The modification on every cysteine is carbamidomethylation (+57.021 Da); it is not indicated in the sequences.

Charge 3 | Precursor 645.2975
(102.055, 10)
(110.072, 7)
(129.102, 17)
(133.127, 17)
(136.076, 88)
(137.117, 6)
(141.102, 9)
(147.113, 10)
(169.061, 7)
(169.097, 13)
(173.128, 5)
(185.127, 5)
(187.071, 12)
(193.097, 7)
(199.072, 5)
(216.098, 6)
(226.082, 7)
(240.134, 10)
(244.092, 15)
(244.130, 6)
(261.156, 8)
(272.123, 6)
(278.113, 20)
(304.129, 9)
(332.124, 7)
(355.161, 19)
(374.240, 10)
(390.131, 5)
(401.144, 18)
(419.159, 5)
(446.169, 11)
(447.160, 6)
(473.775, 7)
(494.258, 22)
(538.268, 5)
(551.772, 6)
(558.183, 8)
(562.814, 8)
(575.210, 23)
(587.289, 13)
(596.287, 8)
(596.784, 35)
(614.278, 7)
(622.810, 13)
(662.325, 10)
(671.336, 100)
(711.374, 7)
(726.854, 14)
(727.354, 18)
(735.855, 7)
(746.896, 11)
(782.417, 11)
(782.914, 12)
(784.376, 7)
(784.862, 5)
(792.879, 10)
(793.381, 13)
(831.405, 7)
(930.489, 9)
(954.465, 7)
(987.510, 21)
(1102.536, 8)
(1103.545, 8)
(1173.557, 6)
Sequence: EGYNEPAADGPSEKDLNK
Match confidence: very strong
PTMs: none
Monoisotopic mass: 1932.8701 Da
Matched intensity: 70%
Bond coverage: 12 of 17
Protein: E3 ubiquitin-protein ligase UBR3 (UBR3, Q6ZT12)
Species: Homo sapiens
Precursor neutral mass: 1932.871 Da
Peak annotations: y1 (147.113) | y2 (261.156) | y3 (374.240) | y8 (930.489) | y9 (987.510) | y9^2 (494.258) | y10 (1102.536) | y10^2 (551.772) | y11^2 (587.289) | y12^2 (622.810) | y13^2 (671.336) | y14^2 (735.855) | y15^2 (792.879) | b2 (187.071) | y1-H2O (129.102) | y2-NH3 (244.130) | y13-H2O^2 (662.325) | y14-H2O^2 (726.854) | b2-H2O (169.061) | b3-H2O (332.124) | b4-H2O (446.169) | b5-H2O (575.210) | a1 (102.055) | internal PA-CO (141.102) | internal PA (169.097) | internal NE-CO (216.098) | internal NE-H2O (226.082) | internal PAA (240.134) | internal NE (244.092) | internal YN (278.113) | internal PAAD (355.161) | Y immonium (136.076) | y14-H2O^2 M+1 (727.354) | y15^2 M+1 (793.381) | y10 M+1 (1103.545)

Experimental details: Sample organism: Homo sapiens. Recorded for this sample: extract: whole proteome; method: triplex SILAC (light/medium/heavy), basic reversed-phase fractionation, Q Exactive; silac mix: light DMSO, medium lenalidomide 1 uM, heavy lenalidomide 10 uM; fraction: 05. enzyme=trypsin. Fragmentation | HCD.